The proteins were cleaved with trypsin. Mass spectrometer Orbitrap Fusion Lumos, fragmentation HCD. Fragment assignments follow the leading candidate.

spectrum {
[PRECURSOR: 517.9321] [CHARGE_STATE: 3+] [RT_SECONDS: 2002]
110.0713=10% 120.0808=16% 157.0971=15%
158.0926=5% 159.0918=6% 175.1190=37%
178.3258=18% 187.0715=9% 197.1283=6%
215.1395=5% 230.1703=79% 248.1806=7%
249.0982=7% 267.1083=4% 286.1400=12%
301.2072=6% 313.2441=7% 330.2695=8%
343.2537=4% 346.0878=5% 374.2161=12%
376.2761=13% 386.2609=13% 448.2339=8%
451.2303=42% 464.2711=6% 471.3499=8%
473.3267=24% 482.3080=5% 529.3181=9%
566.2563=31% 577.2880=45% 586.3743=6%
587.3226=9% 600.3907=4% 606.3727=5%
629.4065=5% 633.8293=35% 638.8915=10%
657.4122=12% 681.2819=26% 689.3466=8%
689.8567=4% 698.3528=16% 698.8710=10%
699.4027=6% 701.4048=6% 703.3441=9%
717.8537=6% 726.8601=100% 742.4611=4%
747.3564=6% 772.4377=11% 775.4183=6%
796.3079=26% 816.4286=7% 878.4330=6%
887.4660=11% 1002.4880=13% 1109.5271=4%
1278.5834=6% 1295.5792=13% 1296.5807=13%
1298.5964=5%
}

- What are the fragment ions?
  175.1190 y1, 451.2303 y3, 566.2563 y4, 681.2819 y5, 796.3079 y6, 577.2880 y7(2+), 633.8293 y8(2+), 698.3528 y9(2+), 726.8601 y10(2+), 157.0971 b2, 286.1400 b3, 689.3466 b10(2+), 158.0926 y1-17, 717.8537 y10-18(2+), 187.0715 int(GE), 346.0878 int(DDD), 471.3499 int(LK[+229.1629]), 586.3743 int(LK[+229.1629]D), 600.3907 int(ELK[+229.1629]), 657.4122 int(GELK[+229.1629]), 701.4048 int(LK[+229.1629]DD), 703.3441 int(K[+229.1629]DDD), 120.0808 imm(F), 230.1703 cleaved tag

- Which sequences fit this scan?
  VGELK[+229.1629]DDDFER
Chance of being right: 99%

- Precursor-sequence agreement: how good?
  Error -2.2 ppm vs. calculated m/z 517.9333.